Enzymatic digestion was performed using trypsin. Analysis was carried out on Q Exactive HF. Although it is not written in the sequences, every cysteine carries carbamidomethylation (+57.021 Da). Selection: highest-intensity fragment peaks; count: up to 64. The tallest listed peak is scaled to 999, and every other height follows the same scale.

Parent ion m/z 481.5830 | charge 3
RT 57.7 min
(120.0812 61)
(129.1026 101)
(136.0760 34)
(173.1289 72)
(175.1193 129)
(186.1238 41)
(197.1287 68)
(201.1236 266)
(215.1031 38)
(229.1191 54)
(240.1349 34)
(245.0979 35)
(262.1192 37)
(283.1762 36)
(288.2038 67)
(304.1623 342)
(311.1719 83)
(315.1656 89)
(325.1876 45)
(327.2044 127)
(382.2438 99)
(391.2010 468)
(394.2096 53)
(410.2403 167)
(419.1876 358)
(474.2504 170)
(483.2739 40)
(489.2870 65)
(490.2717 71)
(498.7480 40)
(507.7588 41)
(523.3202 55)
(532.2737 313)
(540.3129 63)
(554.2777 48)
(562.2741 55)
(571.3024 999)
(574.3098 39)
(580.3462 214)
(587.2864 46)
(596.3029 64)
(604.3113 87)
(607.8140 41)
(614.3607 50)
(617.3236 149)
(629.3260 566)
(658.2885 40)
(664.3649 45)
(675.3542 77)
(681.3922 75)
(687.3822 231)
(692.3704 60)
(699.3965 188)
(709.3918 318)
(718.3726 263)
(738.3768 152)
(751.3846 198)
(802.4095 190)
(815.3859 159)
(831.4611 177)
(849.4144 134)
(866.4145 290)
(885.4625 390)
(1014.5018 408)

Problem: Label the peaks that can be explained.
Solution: [(175.1193, "y1"), (201.1236, "a2"), (229.1191, "b2"), (315.1656, "internal-GEK"), (474.2504, "y4"), (498.7480, "y9-H2O++"), (507.7588, "y9++"), (554.2777, "y5-NH3"), (571.3024, "y5"), (607.8140, "y11++"), (699.3965, "y6"), (885.4625, "y8"), (1014.5018, "y9")]

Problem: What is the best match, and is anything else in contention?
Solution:
#1 DLTVEGEKPPAMR	secure

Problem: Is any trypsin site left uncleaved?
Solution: Count: 0.